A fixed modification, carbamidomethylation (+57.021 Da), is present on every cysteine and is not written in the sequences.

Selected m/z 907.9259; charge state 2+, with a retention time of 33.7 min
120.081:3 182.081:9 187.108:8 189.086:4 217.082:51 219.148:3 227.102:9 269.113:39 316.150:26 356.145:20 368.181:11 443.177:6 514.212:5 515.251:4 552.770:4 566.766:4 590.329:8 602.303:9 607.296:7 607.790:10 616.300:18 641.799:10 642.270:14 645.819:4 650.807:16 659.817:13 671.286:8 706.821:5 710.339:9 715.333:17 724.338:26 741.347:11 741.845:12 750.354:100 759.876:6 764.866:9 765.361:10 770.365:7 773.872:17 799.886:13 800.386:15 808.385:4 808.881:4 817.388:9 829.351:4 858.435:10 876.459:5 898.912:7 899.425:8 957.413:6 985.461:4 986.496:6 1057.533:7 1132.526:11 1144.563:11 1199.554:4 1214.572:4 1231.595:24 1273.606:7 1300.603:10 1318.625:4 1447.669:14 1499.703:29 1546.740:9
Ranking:
- SEVPEESAQKNTFVSY	99%
PTMs: none | Formula: C79H119N19O30 | Precursor error: +0.1 ppm | Neutral mass: 1813.837 Da | Residues the ladder does not order: S1-E2, P4-E5, K10-N11
Peak labels: 182.081 = y1 | 269.113 = y2 | 368.181 = y3 | 515.251 = y4 | 616.300 = y5 | 858.435 = y7 | 986.496 = y8 | 1057.533 = y9 | 1144.563 = y10 | 1273.606 = y11 | 1499.703 = y13 | 750.354 = y13^2+ | 799.886 = y14^2+ | 217.082 = b2 | 316.150 = b3 | 671.286 = b6 | 829.351 = b8 | 957.413 = b9 | 1199.554 = b11 | 1300.603 = b12 | 650.807 = b12^2+ | 1447.669 = b13 | 724.338 = b13^2+ | 1546.740 = b14 | 773.872 = b14^2+ | 817.388 = b15^2+ | 741.347 = y13-H2O^2+ | 741.845 = y13-NH3^2+ | 641.799 = b12-H2O^2+ | 715.333 = b13-H2O^2+ | 764.866 = b14-H2O^2+ | 765.361 = b14-NH3^2+ | 808.385 = b15-H2O^2+ | 808.881 = b15-NH3^2+ | 189.086 = a2 | 898.912 = precursor-H2O^2+ | 187.108 = internal VS | 227.102 = internal PE | 356.145 = internal PEE | 443.177 = internal PEES | 514.212 = internal PEESA | 642.270 = internal PEESAQ | 120.081 = imm F | 800.386 = y14^2+ 13C

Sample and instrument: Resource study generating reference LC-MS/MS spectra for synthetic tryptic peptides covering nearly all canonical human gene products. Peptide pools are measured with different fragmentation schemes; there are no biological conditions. Conditions of this sample: run type: standard. The peptide ions were fragmented by HCD. The sample consists of synthetic peptides.